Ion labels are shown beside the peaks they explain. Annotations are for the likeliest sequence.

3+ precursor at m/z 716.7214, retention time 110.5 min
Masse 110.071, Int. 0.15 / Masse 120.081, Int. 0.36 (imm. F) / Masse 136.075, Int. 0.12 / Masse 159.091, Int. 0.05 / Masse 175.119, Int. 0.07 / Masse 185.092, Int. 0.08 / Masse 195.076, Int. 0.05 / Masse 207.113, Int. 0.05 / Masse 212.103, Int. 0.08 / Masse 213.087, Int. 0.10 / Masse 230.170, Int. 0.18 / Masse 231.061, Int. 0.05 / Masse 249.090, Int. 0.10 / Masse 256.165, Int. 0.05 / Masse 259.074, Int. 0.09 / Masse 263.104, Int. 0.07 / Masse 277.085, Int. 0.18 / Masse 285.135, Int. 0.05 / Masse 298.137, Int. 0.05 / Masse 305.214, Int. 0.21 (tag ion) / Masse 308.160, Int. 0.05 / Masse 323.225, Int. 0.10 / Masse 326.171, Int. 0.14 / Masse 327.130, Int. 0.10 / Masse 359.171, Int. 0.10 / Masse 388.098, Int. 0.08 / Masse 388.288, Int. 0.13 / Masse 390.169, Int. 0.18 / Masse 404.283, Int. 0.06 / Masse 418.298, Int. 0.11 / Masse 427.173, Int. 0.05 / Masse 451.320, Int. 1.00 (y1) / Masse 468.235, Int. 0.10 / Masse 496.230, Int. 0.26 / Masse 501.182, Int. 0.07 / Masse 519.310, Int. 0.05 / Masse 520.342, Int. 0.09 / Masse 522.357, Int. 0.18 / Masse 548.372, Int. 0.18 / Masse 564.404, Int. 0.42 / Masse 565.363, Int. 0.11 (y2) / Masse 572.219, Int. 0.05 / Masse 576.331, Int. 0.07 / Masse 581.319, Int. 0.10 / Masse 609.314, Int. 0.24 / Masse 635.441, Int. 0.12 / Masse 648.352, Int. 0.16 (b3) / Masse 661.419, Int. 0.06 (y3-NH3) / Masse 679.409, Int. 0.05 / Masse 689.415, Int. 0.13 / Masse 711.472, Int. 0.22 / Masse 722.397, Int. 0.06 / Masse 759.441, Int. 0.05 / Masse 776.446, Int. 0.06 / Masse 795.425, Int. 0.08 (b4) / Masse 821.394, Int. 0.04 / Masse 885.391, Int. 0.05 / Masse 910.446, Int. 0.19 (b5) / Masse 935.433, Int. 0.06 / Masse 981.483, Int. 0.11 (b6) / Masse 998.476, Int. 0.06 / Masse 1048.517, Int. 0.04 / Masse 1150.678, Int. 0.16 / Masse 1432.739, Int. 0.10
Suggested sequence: (+304.21)-DDLFDALTTSSLNK(+304.21), probability 65%
Neutral mass: 2147.142 Da

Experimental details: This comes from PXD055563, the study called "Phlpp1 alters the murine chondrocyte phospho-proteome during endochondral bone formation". The origin of the sample is Mus musculus. The sample: material: chondrocytes; extract: total protein (unenriched); fraction: 07. Cleavage enzyme: trypsin. The instrument used was Orbitrap Fusion Lumos.